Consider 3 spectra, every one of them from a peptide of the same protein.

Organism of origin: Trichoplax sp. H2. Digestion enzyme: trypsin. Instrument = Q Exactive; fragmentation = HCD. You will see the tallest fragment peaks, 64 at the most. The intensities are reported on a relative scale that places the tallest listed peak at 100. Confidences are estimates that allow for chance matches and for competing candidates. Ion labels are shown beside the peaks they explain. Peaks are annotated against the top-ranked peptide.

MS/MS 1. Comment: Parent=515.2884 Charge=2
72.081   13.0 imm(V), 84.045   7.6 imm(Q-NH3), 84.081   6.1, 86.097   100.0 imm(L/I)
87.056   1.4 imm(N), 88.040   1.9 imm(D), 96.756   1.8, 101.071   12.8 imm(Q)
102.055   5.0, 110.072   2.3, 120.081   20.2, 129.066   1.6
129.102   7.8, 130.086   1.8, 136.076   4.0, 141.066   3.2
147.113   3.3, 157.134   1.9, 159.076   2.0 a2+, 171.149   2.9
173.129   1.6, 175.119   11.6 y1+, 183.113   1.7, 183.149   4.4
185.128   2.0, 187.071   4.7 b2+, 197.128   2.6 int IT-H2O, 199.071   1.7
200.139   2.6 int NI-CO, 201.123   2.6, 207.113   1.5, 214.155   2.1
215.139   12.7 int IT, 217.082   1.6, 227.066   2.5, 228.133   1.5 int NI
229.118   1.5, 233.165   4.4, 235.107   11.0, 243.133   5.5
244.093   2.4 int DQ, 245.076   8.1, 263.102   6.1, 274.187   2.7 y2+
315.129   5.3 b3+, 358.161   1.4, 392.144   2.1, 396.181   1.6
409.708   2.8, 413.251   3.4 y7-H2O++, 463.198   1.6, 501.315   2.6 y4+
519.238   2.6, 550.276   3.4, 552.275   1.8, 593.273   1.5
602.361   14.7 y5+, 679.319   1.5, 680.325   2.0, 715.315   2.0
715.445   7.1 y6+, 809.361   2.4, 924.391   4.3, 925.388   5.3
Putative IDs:
#1 ADQITNIVR | 99%

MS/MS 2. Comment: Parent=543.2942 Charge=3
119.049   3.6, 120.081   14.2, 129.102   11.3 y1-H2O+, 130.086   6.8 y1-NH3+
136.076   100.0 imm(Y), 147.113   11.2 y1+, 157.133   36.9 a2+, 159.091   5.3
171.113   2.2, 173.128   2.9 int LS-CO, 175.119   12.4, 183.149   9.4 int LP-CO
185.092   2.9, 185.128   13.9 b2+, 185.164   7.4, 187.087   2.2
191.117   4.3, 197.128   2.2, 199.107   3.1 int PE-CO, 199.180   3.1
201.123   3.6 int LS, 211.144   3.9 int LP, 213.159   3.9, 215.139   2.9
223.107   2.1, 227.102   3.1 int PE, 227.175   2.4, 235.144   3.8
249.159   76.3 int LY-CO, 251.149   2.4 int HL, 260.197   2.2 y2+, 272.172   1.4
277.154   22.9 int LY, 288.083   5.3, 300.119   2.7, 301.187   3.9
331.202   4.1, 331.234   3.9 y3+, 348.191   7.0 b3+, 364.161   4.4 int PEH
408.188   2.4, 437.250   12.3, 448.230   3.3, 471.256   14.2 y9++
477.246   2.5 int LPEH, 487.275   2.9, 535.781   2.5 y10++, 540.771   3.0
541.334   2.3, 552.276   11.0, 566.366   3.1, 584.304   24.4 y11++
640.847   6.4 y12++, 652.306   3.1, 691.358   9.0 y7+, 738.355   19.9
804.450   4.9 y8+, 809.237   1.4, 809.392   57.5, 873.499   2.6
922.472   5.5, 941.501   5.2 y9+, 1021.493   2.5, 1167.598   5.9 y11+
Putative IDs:
#1 ALYLPEHLSASDALK | 99%

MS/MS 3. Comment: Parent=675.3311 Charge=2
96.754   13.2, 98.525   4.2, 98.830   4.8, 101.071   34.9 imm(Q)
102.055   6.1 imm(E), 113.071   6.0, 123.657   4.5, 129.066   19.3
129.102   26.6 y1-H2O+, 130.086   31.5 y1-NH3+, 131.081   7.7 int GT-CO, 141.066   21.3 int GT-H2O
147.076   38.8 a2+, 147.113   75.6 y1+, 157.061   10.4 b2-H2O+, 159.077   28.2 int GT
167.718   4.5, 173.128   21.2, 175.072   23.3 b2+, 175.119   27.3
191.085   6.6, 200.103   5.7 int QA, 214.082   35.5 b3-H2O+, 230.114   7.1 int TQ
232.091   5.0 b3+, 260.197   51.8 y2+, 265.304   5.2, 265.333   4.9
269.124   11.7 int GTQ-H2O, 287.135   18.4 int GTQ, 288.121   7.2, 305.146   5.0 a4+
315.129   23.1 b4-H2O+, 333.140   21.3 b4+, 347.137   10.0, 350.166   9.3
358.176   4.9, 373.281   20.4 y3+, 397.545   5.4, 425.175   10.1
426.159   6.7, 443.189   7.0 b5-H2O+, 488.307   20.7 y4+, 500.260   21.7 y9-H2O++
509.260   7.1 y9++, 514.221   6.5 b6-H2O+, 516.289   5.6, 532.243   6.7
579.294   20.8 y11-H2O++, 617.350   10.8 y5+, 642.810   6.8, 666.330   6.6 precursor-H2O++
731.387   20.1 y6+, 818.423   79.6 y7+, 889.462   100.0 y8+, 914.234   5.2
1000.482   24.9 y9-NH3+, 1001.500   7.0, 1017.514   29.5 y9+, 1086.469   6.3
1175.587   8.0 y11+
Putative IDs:
#1 SSGTQASNEDIIK | 99%

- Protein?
  Mitochondrial proton/calcium exchanger protein (TRIADDRAFT_60795, B3S8Z2, Trichoplax adhaerens).

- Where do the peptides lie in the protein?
  SSGTQASNEDIIK (338-350), ALYLPEHLSASDALK (463-477), ADQITNIVR (738-746).

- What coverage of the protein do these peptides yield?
  A total of 37 of 764 residues (5%).